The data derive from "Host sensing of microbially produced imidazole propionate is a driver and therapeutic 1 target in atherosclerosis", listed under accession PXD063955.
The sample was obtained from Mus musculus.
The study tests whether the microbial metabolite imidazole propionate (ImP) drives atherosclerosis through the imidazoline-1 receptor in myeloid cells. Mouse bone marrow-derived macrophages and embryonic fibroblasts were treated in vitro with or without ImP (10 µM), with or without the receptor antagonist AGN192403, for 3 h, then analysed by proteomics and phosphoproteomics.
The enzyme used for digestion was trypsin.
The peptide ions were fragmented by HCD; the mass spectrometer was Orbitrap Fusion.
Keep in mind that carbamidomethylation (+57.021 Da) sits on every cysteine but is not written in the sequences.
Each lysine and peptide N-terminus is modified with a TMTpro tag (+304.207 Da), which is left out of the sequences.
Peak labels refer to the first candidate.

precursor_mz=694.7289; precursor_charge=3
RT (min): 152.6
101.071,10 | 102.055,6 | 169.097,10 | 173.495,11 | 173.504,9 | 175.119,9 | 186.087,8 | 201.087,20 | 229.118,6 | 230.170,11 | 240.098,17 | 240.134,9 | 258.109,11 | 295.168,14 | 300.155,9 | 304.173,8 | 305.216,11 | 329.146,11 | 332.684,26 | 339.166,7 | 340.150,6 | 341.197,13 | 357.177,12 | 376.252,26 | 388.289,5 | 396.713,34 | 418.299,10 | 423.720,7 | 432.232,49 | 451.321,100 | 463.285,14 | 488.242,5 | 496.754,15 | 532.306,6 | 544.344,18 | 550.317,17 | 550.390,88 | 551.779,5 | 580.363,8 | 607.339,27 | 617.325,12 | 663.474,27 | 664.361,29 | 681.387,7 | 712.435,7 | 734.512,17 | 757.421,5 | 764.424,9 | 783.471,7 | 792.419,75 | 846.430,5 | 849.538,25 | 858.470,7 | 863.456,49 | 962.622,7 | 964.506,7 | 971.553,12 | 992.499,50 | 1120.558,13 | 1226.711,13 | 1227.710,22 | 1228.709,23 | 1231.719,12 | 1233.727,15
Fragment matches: 451.321: y1; 550.390: y2; 663.474: y3; 734.512: y4; 849.538: y5; 962.622: y6; 376.252: b1; 463.285: b2; 550.317: b3; 607.339: b4; 664.361: b5; 792.419: b6; 863.456: b7; 992.499: b8; 1120.558: b9; 532.306: b3-H2O; 846.430: b7-NH3; 764.424: a6; 964.506: a8; 186.087: internal-GQ; 201.087: internal-AE; 229.118: internal-LD; 240.098: internal-EQ-H2O; 258.109: internal-EQ; 300.155: internal-LDA; 329.146: internal-QAE; 357.177: internal-QLD; 101.071: imm. Q; 102.055: imm. E; 305.216: whole tag
Rank 1: ASSGGQAEQLDALVK
Chance of being right: 99%
Competing matches: none found
Chemical formula: C77[13C]14H154N20[15N]4O30
Protein: Glutaredoxin-related protein 5, mitochondrial (Glrx5, Q80Y14)
Neutral mass: 2081.165 Da
Peptide ends: one end was not made by the enzyme